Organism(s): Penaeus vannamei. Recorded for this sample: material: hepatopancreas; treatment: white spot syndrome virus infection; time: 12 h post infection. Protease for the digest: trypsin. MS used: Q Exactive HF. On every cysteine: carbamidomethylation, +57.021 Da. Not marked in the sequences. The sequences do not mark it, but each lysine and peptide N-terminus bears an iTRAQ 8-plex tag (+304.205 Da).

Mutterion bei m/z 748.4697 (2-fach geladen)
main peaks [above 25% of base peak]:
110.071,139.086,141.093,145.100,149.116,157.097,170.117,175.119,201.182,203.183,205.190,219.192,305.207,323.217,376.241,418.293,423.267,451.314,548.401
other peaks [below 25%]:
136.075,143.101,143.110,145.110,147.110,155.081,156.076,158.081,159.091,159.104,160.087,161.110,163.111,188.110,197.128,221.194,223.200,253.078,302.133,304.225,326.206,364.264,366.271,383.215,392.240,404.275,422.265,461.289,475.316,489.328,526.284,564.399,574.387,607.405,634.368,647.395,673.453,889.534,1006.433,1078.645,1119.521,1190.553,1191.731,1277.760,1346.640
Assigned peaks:
y1 451.314
y3 607.405
y8 1078.645
b1 418.293
b2 475.316
b3 574.387
b4 673.453
b6 889.534
Call: LGVVTDGVK
Conf.: strong
Could also be: none found
Share of listed intensity explained: 11%
Backbone bonds with an ion: 6 of 8
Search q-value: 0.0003
Observed mass: 1494.925 Da